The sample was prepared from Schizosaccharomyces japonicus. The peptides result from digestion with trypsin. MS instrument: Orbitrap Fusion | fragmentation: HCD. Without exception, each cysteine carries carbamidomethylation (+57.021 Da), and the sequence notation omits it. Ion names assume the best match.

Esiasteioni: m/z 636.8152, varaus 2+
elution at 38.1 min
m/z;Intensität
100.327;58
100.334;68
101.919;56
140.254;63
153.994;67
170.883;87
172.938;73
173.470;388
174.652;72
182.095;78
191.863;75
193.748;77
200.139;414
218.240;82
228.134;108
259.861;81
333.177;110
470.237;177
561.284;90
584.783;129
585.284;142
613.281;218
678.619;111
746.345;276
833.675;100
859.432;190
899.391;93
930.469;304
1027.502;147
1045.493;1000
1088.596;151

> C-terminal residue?
K (lysine).

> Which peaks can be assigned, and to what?
y3+ +GEK at 333.177, y4+ +H at 470.237, y6+ +FE at 746.345, y7+ +L at 859.432, y8+ +A at 930.469, y9+ +D at 1045.493, b2+ +NL at 228.134, a2+ at 200.139

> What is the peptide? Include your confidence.
NLDALFEHGEK
Confidence in the match: 99%

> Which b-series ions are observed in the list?
b2.

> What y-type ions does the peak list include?
y3, y4, y6, y7, y8 and y9.

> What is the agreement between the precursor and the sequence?
With a calculated m/z of 636.8146, the error comes to +1.0 ppm.

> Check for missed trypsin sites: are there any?
No.